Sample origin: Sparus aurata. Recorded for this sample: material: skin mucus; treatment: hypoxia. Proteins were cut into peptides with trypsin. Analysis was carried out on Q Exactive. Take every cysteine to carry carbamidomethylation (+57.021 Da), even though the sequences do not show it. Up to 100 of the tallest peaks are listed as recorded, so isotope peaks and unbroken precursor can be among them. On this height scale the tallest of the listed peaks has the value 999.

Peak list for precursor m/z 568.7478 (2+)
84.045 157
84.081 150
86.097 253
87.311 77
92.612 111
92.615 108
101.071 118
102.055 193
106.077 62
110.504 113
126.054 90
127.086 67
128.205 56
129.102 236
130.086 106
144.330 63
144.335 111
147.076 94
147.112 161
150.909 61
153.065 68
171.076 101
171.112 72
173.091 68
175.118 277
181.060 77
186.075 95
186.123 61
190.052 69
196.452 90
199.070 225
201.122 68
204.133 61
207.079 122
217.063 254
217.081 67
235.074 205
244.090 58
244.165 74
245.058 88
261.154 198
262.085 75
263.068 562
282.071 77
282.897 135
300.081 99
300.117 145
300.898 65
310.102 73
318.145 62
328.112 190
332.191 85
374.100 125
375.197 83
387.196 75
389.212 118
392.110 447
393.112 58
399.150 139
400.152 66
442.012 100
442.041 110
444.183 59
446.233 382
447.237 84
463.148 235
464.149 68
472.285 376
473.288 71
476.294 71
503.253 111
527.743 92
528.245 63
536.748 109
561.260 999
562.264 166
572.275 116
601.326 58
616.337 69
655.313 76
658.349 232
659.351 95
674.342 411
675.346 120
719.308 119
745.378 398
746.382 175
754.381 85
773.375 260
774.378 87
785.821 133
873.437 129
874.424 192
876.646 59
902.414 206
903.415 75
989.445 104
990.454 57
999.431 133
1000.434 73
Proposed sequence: M[+15.9949]SEDGEPTVR
Confidence: 0.99
PTMs: oxidation on M1
Formula: C44H73N13O20S
Share of listed intensity explained: 23%
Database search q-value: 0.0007
Source protein: Uncharacterized protein (ppp4r1l, A0A671U3J2)
Protein positions: 109-118
Species: Sparus aurata
Assigned peaks: 175.118 y1, 472.285 y4, 601.326 y5, 658.349 y6, 773.375 y7, 902.414 y8, 989.445 y9, 235.074 b2, 171.076 b2-CH4SO, 217.063 b2-H2O, 300.117 b3-CH4SO, 207.079 a2, 536.748 prec-CH4SO++, 84.045 immonium E-H2O, 102.055 immonium E, 473.288 y4 isotope, 659.351 y6 isotope, 774.378 y7 isotope, 903.415 y8 isotope, 990.454 y9 isotope
Likely co-fragmented peptide: M[+15.9949]NEQLQAER (2+), giving 262.085 b2, 375.197 y3, 503.253 y4, 616.337 y5, 873.437 y7